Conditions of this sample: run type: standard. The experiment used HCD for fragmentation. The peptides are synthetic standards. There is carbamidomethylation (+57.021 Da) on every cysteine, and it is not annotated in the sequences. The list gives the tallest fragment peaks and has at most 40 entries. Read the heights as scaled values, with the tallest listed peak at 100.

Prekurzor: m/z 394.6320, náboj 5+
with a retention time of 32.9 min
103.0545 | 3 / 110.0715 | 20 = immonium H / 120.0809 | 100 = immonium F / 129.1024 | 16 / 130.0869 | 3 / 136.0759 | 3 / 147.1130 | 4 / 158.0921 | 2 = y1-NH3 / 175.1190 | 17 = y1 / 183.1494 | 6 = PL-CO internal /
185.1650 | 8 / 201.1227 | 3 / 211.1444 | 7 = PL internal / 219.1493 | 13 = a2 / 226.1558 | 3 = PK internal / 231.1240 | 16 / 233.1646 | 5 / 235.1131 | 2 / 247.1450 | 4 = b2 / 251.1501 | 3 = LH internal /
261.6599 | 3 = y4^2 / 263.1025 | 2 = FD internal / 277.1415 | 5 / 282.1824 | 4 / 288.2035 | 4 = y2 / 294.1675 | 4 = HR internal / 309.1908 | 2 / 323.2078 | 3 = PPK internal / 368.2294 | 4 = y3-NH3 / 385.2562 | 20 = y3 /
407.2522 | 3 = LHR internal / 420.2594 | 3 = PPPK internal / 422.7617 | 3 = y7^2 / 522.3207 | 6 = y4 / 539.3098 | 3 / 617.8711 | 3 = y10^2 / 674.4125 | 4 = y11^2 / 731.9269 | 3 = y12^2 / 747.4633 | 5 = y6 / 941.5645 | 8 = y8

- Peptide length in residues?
  Peptide length = 16 residues.

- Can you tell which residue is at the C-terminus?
  Arginine, symbol R.

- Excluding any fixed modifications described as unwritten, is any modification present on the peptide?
  No, nothing to report.

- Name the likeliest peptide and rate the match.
  FVIFDLHRPPPKHPLR
Match probability: 99%
Other possibilities: none

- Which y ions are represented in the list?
  y1, y2, y3, y4, y6, y7, y8, y10, y11 and y12.